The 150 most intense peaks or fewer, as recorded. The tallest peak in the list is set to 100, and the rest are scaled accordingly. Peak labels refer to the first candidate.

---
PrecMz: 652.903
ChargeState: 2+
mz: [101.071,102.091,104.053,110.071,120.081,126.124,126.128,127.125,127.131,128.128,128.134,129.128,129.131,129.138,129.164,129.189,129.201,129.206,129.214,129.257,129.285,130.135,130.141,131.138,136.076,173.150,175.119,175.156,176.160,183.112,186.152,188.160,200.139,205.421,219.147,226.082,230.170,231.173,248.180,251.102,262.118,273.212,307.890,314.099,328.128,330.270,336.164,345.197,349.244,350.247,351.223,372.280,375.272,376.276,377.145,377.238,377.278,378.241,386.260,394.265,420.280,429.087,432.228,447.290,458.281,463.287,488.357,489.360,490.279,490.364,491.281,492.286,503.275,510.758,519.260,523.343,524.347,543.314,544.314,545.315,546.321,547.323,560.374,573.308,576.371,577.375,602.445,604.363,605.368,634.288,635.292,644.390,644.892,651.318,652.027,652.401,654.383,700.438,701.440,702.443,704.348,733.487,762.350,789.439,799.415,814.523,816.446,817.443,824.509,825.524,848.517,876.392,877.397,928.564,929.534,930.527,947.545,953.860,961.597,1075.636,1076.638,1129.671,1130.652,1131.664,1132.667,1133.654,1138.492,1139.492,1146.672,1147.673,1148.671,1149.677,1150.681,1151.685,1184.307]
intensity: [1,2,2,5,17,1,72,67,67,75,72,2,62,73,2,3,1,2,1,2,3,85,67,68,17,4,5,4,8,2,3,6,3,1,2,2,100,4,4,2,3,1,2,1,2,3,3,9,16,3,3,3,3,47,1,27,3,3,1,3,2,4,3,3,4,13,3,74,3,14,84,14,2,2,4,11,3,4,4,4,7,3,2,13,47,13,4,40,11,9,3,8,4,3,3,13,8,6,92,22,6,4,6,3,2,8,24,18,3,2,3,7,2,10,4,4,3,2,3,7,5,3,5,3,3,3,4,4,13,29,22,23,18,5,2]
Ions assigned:
mz,ion
120.081,imm F
126.124,reporter
126.128,reporter
127.125,reporter
127.131,reporter
128.128,reporter
128.134,reporter
129.128,reporter
129.131,reporter
129.138,reporter
130.135,reporter
130.141,reporter
131.138,reporter
230.170,tag ion
231.173,tag ion M+1
349.244,a1
350.247,a1 M+1
351.223,y4^2
376.276,y1
377.238,b1
377.278,y1 M+1
378.241,b1 M+1
463.287,a2
489.360,y2
490.364,y2 M+1
491.281,b2
492.286,b2 M+1
576.371,a3
577.375,a3 M+1
604.363,b3
605.368,b3 M+1
644.390,precursor-NH3^2
644.892,precursor-NH3^2 M+1
701.440,y4
702.443,y4 M+1
799.415,b5-NH3
814.523,y5
816.446,b5
817.443,b5 M+1
928.564,y6
929.534,b6
Peptide: [+229.1629]-FNIPDLK[+229.1629], probability 95%
Chemical formula: C56[13C]8H103N11[15N]2O15
Theoretical neutral mass: 1303.7906 Da
Share of listed intensity explained: 76%
Backbone bonds with an ion: 5 of 6
Species: Rattus norvegicus
Order not shown by the fragments: P4-D5

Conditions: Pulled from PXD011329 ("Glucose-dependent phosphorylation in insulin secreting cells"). Sample: Rattus norvegicus. Experimental condition: strain: INS-1E; material: cell lysate; medium: Krebs-Ringer bicarbonate HEPES buffer; multiplexed conditions: high glucose 16.7 mM and low glucose 2.5 mM at 5, 30 and 60 min. Protein digestion was performed with trypsin. The spectra were recorded on LTQ Orbitrap Elite.